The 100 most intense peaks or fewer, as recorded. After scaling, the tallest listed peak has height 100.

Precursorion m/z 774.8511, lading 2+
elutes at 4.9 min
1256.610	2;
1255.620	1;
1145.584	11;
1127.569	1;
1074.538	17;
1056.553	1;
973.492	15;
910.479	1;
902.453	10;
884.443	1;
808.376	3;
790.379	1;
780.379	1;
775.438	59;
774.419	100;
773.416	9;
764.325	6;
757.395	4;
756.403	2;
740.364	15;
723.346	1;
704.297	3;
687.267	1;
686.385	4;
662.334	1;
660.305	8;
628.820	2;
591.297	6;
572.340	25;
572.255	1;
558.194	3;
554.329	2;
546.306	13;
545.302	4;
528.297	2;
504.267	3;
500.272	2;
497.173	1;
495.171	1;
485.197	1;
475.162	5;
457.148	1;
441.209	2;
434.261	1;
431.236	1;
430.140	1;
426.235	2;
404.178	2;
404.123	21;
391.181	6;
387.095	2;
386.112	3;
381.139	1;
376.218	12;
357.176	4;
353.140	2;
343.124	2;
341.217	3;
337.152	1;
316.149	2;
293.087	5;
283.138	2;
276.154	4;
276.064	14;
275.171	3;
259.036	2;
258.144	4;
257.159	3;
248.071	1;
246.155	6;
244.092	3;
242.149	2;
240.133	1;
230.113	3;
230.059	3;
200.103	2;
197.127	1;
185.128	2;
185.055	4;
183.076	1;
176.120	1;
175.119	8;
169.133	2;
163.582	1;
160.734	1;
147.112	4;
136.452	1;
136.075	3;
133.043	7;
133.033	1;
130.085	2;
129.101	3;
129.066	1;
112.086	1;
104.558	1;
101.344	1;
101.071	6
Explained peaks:
| m/z | ion |
|---|---|
| 101.071 | imm(Q) |
| 129.101 | y1-H2O |
| 130.085 | y1-NH3 |
| 133.043 | a1 |
| 147.112 | y1 |
| 169.133 | internal PV-CO |
| 197.127 | internal PV |
| 200.103 | internal QA |
| 230.113 | internal TQ |
| 244.092 | internal DQ |
| 248.071 | a2 |
| 257.159 | y2-H2O |
| 258.144 | y2-NH3 |
| 275.171 | y2 |
| 276.064 | b2 |
| 376.218 | y3 |
| 386.112 | b3-H2O |
| 387.095 | b3-NH3 |
| 404.123 | b3 |
| 426.235 | internal PVTQ |
| 457.148 | b4-H2O |
| 475.162 | b4 |
| 554.329 | y5-H2O |
| 558.194 | b5-H2O |
| 572.340 | y5 |
| 686.385 | y6 |
| 884.443 | y8-H2O |
| 902.453 | y8 |
| 973.492 | y9 |
| 1074.538 | y10 |
| 1127.569 | y11-H2O |
| 1145.584 | y11 |
| 1255.620 | y12-H2O |
| 1256.610 | y12-NH3 |
Sequence: C(cam)DQATAESNPVTQK - 0.99
Modified residues: carbamidomethylation on C1
Elemental formula: C61H101N19O26S
Monoisotopic mass: 1547.6886 Da
Mass error: -0.6 ppm
Explained intensity: 37%
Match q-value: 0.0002

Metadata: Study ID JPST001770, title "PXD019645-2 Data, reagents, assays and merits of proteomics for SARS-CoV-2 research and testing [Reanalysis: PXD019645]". Digestion: trypsin. Instrument = Orbitrap Fusion Lumos.